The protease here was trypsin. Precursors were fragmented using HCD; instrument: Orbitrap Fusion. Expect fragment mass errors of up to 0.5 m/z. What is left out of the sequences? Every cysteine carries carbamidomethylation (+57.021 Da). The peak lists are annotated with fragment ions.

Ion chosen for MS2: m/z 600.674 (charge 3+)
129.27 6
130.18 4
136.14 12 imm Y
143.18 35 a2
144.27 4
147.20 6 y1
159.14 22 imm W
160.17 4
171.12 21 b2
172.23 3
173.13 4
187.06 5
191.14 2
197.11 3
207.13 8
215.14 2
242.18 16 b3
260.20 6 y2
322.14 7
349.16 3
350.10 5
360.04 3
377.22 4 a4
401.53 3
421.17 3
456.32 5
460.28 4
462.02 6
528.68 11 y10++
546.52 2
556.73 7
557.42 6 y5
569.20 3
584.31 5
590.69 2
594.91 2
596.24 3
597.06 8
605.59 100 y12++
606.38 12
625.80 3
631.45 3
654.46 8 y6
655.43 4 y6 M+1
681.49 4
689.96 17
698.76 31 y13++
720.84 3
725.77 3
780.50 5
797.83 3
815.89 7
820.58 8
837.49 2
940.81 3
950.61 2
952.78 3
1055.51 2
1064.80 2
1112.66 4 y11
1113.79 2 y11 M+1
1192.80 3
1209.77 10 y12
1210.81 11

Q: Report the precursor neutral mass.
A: The expression (m/z − 1.00728) × 3 evaluates to 1799.000 Da.

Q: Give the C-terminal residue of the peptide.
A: K, that is, lysine.

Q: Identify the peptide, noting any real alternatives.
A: GLAYWPGDGKTPALILK 99%

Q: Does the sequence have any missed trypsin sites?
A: 1; cleavage was missed after K10.